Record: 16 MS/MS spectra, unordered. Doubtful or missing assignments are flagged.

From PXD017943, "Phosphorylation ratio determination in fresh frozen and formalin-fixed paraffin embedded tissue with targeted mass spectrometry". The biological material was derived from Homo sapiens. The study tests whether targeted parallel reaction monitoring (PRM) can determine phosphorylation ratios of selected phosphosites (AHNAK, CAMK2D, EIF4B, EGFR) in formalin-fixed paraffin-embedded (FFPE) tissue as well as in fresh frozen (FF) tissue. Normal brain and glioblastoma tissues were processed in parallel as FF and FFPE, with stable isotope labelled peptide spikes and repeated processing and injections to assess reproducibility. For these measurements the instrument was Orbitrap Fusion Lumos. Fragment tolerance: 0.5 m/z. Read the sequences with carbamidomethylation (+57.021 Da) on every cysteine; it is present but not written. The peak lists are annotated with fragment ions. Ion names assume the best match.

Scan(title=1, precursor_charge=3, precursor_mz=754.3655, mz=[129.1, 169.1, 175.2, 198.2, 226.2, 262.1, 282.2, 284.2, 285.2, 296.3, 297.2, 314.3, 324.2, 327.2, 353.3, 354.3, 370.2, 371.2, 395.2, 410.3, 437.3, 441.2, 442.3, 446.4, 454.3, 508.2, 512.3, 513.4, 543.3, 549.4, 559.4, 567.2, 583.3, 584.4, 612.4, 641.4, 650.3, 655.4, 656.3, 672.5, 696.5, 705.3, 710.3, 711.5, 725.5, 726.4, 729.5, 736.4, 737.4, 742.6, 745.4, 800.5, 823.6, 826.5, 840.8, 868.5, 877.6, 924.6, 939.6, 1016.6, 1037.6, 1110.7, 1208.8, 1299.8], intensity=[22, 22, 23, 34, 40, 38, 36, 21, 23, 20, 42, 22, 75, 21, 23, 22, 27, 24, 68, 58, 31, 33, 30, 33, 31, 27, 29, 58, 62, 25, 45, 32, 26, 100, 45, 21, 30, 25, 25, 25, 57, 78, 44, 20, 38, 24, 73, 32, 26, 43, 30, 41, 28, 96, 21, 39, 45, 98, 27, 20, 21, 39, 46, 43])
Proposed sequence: unassigned

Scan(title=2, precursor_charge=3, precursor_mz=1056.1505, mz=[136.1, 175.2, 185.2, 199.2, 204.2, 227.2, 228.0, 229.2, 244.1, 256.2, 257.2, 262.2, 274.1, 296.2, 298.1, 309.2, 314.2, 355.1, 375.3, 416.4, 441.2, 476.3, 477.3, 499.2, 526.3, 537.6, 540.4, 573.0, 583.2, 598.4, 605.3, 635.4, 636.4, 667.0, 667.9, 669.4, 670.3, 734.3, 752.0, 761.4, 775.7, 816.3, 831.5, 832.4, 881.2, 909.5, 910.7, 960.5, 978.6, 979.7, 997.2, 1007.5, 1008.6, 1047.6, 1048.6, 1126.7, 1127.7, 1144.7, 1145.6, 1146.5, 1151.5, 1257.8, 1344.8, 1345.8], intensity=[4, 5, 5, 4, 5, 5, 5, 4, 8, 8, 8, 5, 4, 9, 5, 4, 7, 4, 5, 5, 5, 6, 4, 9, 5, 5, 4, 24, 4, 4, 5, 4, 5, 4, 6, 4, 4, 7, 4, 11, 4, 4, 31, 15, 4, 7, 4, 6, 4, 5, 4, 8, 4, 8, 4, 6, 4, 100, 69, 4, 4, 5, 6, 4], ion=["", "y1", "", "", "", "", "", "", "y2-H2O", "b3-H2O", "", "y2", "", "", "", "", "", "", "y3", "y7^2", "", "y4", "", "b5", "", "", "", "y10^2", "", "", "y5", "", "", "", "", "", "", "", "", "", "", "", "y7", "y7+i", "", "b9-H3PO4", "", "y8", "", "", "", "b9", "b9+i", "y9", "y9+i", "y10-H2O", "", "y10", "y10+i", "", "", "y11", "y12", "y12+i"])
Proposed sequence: ATTPQLT[Phospho]DVSEDLDQQSLPSEPEETLSR (75%); alternatively ATTPQLTDVS[Phospho]EDLDQQSLPSEPEETLSR (15%); alternatively ATTPQLTDVSEDLDQQS[Phospho]LPSEPEETLSR (5%)
Protein match: Reticulophagy regulator 2 (RETREG2, Q8NC44) | Protein positions: 328-355 | Organism: Homo sapiens

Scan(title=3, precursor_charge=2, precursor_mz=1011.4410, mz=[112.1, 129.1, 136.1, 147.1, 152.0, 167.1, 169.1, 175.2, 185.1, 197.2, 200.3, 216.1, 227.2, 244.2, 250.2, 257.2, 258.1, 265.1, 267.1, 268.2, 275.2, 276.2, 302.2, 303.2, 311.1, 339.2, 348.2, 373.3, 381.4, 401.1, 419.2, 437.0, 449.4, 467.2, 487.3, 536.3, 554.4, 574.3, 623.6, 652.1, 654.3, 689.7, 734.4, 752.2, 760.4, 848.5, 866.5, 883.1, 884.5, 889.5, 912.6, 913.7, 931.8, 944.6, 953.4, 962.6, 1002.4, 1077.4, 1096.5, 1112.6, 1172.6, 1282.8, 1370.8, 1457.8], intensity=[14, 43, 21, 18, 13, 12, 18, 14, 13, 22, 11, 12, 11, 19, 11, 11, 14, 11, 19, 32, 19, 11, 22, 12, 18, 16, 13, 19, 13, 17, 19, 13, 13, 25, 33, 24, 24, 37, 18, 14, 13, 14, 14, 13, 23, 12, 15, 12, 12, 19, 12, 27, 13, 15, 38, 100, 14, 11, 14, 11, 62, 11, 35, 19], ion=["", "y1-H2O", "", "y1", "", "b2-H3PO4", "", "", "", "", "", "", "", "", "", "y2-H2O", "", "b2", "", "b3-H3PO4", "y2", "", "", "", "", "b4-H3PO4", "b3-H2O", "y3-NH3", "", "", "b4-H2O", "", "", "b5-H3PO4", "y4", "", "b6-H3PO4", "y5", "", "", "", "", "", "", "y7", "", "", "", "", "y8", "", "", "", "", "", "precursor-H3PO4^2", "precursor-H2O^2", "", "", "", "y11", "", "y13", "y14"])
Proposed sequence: S[Phospho]PTAQSPTPSVEADSPDQK (95%)
Protein match: GRAM domain-containing protein 2B (GRAMD2B, Q96HH9) | Protein positions: 44-62 | Organism: Homo sapiens

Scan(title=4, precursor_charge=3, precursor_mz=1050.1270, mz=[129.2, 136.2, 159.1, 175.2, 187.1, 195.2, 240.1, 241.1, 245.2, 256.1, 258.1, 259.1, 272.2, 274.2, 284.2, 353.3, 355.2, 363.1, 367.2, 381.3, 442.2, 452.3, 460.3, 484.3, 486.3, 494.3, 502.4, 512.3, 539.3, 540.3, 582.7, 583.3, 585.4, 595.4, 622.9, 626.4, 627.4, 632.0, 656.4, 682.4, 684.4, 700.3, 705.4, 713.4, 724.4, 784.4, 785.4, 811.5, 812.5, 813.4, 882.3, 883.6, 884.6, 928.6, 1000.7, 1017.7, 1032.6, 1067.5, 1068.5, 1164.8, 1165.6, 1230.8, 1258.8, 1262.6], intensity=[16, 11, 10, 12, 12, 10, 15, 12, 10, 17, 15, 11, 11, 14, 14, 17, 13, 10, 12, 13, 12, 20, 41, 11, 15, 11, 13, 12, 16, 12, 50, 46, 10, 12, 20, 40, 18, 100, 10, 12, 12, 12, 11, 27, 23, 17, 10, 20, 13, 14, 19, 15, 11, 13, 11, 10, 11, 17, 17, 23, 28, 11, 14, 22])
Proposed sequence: unidentified

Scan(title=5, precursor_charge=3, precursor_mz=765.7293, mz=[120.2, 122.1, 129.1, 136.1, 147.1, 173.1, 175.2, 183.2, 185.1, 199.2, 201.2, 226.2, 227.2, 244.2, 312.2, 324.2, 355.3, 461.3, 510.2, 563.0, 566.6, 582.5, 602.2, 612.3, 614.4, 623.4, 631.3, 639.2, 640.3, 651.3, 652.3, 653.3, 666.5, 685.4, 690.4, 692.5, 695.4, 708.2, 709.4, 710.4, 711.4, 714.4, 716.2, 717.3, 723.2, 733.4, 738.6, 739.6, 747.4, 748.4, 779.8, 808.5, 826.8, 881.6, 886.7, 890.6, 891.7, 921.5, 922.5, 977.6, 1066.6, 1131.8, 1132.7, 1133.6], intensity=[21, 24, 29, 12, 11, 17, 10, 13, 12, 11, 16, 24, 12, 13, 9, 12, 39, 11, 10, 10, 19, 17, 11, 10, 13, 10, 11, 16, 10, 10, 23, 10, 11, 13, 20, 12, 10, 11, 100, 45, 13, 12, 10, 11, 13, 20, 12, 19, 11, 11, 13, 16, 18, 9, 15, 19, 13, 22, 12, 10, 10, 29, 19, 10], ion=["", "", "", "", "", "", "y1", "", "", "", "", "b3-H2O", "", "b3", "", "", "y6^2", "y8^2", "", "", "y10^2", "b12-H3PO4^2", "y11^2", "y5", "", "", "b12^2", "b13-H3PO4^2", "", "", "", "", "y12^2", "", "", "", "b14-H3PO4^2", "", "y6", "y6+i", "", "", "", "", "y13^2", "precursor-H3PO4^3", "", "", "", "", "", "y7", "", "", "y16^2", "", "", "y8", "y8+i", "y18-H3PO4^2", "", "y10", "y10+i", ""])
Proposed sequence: GSVIS[Phospho]PTELEAPILVPHTAQR (90%); alternatively GSVISPT[Phospho]ELEAPILVPHTAQR (5%)
Protein match: Vacuolar protein sorting-associated protein 52 homolog (VPS52, Q8N1B4) | Protein positions: 351-371 | Organism: Homo sapiens

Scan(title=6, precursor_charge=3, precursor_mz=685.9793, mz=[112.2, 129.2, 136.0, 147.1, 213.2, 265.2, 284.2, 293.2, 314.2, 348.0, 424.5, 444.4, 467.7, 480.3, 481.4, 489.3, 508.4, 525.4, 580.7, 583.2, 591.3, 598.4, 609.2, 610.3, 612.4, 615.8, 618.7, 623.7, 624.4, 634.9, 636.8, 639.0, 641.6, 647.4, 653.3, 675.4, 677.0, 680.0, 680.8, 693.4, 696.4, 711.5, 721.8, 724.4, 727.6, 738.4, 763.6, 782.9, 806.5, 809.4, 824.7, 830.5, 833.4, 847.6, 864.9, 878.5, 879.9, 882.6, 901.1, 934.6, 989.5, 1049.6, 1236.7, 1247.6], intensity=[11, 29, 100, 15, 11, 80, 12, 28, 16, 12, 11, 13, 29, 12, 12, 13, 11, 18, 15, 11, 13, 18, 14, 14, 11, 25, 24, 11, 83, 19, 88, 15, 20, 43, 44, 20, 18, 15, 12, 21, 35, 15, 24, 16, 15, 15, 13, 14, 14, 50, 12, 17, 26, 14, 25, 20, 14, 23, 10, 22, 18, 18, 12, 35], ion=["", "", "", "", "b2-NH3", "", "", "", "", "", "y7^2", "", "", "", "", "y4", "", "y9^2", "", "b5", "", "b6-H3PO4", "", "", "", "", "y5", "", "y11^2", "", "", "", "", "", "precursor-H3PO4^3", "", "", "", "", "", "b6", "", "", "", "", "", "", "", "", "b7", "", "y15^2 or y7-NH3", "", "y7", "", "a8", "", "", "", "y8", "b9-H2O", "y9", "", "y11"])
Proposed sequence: KTS[Phospho]EGIIPTDSDNEKGER (90%); alternatively KT[Phospho]SEGIIPTDSDNEKGER (5%)
Protein match: Phosphatidylinositol 3,4,5-trisphosphate-dependent Rac exchanger 2 protein (PREX2, Q70Z35) | Protein positions: 1063-1080 | Organism: Homo sapiens

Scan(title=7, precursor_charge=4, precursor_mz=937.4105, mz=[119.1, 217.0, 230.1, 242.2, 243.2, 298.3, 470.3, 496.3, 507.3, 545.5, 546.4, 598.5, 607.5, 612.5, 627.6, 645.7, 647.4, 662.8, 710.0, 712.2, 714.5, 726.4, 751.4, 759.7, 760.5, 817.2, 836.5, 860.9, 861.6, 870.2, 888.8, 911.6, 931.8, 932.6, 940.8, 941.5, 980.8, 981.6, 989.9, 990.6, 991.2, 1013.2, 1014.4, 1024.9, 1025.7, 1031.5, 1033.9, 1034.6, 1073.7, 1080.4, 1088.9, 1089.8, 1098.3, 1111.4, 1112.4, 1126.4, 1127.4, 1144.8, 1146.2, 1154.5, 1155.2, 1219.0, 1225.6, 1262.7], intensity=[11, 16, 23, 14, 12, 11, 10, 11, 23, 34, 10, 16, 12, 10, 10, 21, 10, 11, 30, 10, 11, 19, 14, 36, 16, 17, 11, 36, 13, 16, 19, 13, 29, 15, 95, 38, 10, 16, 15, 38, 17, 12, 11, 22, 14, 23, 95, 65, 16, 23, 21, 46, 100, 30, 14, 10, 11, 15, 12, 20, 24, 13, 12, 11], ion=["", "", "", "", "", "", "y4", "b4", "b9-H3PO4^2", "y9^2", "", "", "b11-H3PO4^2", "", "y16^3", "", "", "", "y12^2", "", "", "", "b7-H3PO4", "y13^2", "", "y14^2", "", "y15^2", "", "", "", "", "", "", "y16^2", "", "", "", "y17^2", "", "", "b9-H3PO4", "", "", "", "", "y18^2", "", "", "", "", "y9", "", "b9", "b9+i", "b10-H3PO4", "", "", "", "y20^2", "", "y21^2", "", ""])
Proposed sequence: RGS[Phospho]DAS[Phospho]DFDISEIQSVCSDVETVPQTHRPTPR (80%); alternatively RGS[Phospho]DASDFDIS[Phospho]EIQSVCSDVETVPQTHRPTPR (5%); alternatively RGS[Phospho]DASDFDISEIQS[Phospho]VCSDVETVPQTHRPTPR (5%)
Protein match: Dystonin (DST, Q03001) | Protein positions: 7508-7539 | Organism: Homo sapiens

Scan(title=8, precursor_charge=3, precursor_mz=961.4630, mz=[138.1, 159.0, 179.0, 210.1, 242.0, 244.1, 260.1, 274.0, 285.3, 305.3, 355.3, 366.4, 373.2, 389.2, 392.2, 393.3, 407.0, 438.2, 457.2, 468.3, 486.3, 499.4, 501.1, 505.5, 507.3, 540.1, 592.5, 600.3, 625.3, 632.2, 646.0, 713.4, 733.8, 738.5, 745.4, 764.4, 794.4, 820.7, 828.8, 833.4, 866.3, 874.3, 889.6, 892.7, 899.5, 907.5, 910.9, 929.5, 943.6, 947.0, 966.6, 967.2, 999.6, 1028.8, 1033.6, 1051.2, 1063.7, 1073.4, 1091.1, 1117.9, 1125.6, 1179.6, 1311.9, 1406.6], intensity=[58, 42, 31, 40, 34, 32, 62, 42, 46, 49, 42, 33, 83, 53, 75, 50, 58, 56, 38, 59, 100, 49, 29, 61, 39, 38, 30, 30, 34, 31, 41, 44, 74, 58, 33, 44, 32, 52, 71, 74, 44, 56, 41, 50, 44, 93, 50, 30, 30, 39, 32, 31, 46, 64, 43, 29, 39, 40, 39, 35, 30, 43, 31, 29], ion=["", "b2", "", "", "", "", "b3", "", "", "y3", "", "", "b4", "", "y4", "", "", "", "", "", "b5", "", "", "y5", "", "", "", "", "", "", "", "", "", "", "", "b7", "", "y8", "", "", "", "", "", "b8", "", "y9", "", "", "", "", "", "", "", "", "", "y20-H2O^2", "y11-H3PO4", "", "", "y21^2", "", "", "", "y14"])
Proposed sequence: SATLLYDQPLQVFTGSSS[Phospho]SSDLISGTK (30%); alternatively SATLLYDQPLQVFTGS[Phospho]SSSSDLISGTK (25%); alternatively SATLLYDQPLQVFTGSS[Phospho]SSSDLISGTK (25%); alternatively SATLLYDQPLQVFTGSSSS[Phospho]SDLISGTK (5%)
Protein match: Erbin (ERBIN, Q96RT1) | Protein positions: 915-941 | Organism: Homo sapiens

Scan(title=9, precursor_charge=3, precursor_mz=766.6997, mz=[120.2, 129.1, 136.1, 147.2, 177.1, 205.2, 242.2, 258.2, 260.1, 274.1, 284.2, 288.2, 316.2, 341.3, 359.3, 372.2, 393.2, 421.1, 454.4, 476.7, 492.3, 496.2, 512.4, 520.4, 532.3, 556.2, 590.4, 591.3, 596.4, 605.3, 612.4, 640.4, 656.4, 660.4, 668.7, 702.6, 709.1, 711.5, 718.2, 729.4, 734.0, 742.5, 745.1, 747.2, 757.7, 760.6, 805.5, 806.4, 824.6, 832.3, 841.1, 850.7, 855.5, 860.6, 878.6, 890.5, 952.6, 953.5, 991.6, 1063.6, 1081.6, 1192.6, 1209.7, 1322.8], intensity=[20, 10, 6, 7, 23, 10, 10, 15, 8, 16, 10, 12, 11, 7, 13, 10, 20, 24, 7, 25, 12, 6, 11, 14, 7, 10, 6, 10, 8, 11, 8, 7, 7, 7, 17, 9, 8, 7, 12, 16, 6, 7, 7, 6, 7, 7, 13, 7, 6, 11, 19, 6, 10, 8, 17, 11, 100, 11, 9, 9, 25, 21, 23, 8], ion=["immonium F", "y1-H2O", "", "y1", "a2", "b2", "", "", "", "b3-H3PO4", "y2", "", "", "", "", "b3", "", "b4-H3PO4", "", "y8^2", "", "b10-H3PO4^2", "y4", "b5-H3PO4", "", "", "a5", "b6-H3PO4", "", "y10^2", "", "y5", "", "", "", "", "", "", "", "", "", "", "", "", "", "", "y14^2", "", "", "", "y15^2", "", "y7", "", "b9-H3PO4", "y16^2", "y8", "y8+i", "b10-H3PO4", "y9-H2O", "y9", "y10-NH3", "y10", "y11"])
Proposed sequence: GFS[Phospho]FVASSLIQEPSQQDLHK (99%)
Protein match: Ribosomal protein S6 kinase alpha-2 (RPS6KA2, Q15349) | Protein positions: 375-394 | Organism: Homo sapiens

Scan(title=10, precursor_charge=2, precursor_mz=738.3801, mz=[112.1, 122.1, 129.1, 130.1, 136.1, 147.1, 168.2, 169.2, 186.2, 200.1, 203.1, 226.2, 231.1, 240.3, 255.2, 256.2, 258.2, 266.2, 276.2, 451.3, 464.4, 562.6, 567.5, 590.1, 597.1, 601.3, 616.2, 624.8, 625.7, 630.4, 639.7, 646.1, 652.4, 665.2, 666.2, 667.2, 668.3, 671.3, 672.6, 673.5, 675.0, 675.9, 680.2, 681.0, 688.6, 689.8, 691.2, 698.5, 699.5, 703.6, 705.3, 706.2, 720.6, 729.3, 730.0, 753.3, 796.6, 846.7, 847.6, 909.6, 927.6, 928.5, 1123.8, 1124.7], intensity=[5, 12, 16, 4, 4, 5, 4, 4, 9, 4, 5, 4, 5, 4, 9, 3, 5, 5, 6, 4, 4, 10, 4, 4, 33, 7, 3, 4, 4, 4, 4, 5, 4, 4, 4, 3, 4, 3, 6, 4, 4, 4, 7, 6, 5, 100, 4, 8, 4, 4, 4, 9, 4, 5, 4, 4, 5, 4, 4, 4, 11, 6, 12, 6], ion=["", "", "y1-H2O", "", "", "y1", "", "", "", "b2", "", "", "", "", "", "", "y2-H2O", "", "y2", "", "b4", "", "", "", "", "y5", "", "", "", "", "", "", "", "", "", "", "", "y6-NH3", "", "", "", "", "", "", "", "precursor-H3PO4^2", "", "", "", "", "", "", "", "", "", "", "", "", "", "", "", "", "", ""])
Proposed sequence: AKS[Phospho]PVPKSPVEEK (90%); alternatively AKSPVPKS[Phospho]PVEEK (5%)
Protein match: Neurofilament medium polypeptide (NEFM, P07197) | Protein positions: 613-625 | Organism: Homo sapiens

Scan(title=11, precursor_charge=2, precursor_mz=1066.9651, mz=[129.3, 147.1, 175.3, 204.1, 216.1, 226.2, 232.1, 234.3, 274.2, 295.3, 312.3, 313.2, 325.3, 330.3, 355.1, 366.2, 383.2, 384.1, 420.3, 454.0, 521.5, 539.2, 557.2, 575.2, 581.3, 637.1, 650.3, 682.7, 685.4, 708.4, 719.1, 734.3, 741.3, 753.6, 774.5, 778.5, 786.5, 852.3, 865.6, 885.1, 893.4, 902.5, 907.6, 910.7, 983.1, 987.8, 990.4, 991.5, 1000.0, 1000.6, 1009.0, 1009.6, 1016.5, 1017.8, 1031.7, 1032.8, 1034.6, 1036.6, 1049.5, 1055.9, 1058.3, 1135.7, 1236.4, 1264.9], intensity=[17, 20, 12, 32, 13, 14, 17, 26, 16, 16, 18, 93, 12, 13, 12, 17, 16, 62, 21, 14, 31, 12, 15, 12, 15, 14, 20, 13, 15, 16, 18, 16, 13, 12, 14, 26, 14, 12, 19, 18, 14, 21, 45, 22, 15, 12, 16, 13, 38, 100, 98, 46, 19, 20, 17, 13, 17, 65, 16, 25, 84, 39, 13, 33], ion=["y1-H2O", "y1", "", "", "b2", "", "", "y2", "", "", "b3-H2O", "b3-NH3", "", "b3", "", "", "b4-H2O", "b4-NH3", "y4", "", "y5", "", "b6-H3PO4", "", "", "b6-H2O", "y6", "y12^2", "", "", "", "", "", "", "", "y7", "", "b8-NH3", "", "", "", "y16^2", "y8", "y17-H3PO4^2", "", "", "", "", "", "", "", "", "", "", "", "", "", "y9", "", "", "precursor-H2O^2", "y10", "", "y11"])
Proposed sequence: QSNASS[Phospho]DVEVEEKETSVSK (90%); alternatively QSNAS[Phospho]SDVEVEEKETSVSK (5%)
Protein match: PC4 and SFRS1-interacting protein (PSIP1, O75475) | Protein positions: 101-119 | Organism: Homo sapiens

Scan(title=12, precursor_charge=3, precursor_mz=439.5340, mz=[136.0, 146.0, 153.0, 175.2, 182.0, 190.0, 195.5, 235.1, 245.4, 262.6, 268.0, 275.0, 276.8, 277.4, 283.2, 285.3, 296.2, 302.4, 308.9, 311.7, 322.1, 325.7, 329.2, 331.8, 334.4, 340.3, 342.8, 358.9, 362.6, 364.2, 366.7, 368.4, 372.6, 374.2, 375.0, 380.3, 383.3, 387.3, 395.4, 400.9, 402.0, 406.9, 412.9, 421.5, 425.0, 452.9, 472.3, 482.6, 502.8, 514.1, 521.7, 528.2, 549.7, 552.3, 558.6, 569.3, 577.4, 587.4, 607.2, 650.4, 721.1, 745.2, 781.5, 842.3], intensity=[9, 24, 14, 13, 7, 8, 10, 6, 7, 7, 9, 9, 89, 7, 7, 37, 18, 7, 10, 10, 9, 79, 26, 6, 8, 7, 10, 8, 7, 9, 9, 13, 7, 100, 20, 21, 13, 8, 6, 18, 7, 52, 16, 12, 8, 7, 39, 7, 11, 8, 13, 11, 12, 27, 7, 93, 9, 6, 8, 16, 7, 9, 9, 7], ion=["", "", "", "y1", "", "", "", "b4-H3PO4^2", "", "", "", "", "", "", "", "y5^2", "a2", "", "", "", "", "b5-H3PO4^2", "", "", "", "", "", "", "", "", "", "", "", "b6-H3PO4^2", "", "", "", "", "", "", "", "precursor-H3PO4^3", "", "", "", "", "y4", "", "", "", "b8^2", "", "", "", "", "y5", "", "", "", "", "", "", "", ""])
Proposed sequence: S[Phospho]RSRT[Phospho]PPVTR (50%); alternatively SRS[Phospho]RT[Phospho]PPVTR (30%); alternatively S[Phospho]RS[Phospho]RTPPVTR (15%)
Protein match: Serine/arginine repetitive matrix protein 2 (SRRM2, Q9UQ35) | Organism: Homo sapiens

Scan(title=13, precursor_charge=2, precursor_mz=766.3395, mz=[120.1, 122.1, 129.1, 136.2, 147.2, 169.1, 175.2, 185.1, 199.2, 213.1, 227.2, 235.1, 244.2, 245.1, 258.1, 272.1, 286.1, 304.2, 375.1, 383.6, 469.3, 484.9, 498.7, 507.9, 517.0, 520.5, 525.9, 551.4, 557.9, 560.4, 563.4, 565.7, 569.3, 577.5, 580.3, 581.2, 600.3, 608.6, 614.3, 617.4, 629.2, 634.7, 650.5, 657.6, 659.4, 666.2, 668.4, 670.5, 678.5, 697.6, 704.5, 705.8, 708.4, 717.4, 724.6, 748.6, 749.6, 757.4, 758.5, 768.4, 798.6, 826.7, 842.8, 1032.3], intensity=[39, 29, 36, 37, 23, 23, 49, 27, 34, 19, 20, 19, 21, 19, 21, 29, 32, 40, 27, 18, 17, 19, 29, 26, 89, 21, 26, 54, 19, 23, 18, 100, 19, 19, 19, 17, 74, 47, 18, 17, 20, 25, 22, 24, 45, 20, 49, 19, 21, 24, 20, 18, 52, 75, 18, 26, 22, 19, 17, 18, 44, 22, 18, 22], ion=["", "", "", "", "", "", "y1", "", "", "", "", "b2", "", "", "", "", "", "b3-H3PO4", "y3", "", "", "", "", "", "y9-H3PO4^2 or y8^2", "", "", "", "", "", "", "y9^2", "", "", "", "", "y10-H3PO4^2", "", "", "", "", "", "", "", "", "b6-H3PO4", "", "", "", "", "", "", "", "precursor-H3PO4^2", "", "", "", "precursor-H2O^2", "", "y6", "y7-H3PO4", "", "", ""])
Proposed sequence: FSS[Phospho]PHQS[Phospho]LLSIR (85%); alternatively FSS[Phospho]PHQSLLS[Phospho]IR (15%)
Protein match: Sodium channel protein type 2 subunit alpha (SCN2A, Q99250) | Protein positions: 552-563 | Organism: Homo sapiens

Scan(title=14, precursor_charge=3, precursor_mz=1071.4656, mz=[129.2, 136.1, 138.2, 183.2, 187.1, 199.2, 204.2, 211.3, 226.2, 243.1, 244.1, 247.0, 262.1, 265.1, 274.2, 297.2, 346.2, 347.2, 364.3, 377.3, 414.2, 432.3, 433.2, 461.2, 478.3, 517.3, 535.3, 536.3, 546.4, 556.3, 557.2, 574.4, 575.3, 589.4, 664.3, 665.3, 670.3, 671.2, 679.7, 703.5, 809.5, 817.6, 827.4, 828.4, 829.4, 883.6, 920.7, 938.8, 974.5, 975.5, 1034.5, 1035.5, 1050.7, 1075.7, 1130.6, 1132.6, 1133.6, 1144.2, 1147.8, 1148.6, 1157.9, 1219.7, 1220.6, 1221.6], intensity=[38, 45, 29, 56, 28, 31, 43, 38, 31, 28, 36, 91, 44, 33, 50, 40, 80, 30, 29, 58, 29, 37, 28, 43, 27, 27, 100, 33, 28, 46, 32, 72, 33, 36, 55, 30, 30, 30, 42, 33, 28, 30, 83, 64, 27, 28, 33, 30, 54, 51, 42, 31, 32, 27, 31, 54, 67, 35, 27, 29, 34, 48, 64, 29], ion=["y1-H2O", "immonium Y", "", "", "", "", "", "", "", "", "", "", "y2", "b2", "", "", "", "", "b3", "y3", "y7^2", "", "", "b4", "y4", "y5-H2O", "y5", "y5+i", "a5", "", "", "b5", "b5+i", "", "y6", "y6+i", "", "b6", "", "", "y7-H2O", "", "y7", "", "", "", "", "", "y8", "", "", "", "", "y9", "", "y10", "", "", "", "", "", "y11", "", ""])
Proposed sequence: YTVPLPSPVQDSENLS[Phospho]GESGTFYEGTDDK (40%); alternatively YTVPLPS[Phospho]PVQDSENLSGESGTFYEGTDDK (35%); alternatively YTVPLPSPVQDS[Phospho]ENLSGESGTFYEGTDDK (20%)
Protein match: Microtubule-associated protein 2 (MAP2, P11137) | Protein positions: 875-903 | Organism: Homo sapiens

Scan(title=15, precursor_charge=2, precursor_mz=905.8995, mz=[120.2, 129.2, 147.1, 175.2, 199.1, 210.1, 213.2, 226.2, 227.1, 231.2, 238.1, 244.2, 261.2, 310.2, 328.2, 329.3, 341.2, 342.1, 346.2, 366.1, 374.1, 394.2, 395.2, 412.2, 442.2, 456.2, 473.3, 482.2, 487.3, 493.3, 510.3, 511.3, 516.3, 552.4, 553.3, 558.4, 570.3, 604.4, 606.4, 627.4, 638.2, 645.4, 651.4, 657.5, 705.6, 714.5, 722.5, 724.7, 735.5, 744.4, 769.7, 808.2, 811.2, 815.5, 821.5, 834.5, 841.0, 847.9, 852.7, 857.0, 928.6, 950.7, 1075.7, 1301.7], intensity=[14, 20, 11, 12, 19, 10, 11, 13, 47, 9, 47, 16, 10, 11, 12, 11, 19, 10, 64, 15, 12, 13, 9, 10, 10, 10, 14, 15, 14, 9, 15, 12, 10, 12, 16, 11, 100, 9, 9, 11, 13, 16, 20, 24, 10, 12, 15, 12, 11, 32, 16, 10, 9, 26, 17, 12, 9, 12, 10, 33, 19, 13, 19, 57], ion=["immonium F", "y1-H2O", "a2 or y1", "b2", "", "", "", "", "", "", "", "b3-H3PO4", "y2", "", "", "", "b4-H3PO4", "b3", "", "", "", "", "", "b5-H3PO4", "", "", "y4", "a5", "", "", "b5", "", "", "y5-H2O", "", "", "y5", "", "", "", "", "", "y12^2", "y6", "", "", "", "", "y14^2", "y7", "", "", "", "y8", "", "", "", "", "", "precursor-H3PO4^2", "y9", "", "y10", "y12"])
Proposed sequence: SSS[Phospho]PAPEFLASSPPDNK (95%)
Protein match: FERM, ARHGEF and pleckstrin domain-containing protein 1 (FARP1, Q9Y4F1) | Protein positions: 861-877 | Organism: Homo sapiens

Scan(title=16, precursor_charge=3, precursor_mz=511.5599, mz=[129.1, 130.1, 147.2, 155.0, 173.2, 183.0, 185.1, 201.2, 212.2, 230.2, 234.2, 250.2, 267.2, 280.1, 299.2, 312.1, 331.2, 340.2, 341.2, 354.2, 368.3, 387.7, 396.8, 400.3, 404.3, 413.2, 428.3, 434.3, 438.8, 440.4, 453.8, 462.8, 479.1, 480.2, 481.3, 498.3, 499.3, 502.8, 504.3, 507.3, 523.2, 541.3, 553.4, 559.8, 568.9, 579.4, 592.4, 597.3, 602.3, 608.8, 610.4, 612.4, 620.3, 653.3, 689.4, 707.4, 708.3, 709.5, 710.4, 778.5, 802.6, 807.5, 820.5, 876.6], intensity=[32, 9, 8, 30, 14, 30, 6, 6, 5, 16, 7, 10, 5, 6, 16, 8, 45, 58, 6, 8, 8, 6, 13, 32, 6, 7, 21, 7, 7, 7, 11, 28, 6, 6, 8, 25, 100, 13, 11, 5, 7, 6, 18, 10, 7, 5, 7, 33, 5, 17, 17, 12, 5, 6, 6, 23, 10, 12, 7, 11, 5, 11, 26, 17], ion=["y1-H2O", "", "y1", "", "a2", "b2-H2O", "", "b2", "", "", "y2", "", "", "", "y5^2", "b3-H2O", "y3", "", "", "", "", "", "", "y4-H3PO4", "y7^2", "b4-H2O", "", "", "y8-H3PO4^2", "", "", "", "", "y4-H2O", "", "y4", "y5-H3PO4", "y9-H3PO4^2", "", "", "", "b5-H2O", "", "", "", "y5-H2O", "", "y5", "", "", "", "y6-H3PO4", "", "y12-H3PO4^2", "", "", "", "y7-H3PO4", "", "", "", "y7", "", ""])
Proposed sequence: EAETKS[Phospho]PLVS[Phospho]PSK (95%)
Protein match: Beta-adducin (ADD2, P35612) | Protein positions: 608-620 | Organism: Homo sapiens